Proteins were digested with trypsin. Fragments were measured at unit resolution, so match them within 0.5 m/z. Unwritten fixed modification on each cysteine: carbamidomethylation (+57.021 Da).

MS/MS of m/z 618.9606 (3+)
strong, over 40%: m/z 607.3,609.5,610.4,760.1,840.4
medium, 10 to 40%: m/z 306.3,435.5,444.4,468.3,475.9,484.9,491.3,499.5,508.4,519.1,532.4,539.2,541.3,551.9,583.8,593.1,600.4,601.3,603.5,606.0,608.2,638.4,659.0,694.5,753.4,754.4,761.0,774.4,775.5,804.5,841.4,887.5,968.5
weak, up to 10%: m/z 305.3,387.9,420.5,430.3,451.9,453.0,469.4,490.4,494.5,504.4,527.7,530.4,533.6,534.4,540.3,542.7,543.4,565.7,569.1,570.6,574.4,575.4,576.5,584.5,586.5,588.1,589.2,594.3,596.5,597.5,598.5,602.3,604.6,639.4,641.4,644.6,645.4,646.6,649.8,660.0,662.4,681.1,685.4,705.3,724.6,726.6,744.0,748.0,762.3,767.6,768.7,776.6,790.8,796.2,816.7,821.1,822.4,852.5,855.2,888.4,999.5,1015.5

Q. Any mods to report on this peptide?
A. Modifications to report: none.

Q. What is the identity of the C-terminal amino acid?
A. Lysine, written K.

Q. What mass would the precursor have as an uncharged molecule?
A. The m/z less the proton mass (1.00728), all multiplied by 3, is 1853.860 Da.

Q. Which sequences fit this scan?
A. TFHQMELQSDVAYGTK (high, 99%)

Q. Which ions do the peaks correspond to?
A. 305.3 [y3] | 444.4 [b7++] | 468.3 [y4] | 469.4 [y4 iso1] | 484.9 [y9++] | 499.5 [b8-H2O++] | 508.4 [b8++] | 539.2 [y5] | 540.3 [y5 iso1] | 541.3 [y10++] | 551.9 [b9++] | 600.4 [b10-H2O++] | 606.0 [y11++] | 609.5 [b10++] | 638.4 [y6] | 639.4 [y6 iso1] | 659.0 [b11++] | 694.5 [b12++] | 753.4 [y7] | 754.4 [y7 iso1] | 774.4 [b6] | 804.5 [b14++] | 840.4 [y8] | 841.4 [y8 iso1] | 887.5 [b7] | 888.4 [b7 iso1] | 968.5 [y9] | 1015.5 [b8]

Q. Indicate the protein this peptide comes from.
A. Glutamate receptor U1 (CGI_10003728, K1RDQ6), residues 314 to 329; the same sequence is also encoded elsewhere (other genes: 1).

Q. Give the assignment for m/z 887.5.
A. m/z 887.5 is assigned as b7, that is, the first 7 residues (TFHQMEL), charge 1+.

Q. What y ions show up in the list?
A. y3, y4, y5, y6, y7, y8, y9, y10 and y11.

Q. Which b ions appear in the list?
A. b6, b7, b8, b9, b10, b11, b12 and b14.